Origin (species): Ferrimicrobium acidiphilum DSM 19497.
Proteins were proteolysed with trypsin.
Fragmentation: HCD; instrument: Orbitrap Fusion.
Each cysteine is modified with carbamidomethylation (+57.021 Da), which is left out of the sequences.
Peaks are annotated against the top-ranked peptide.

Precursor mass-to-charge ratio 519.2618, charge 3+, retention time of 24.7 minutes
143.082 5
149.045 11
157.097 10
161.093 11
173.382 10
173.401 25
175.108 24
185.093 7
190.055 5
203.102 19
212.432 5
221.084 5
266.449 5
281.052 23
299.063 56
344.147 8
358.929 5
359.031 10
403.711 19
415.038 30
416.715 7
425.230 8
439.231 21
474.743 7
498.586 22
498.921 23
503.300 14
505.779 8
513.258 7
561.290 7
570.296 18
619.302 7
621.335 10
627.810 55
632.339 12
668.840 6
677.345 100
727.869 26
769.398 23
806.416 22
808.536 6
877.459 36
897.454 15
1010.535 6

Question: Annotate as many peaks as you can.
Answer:
503.300	y4+
632.339	y5+
769.398	y6+
897.454	y7+
1010.535	y8+
505.779	y8++
570.296	y9++
627.810	y10++
677.345	y11++
727.869	y12++
203.102	b2+
561.290	y9-H2O++
619.302	y10-NH3++
185.093	b2-H2O+
175.108	a2+
513.258	parent-H2O+++
344.147	internal-VDE

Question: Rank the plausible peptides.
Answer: TTVDEIQHESLQR - confident

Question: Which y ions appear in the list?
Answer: y4, y5, y6, y7, y8, y9, y10, y11 and y12.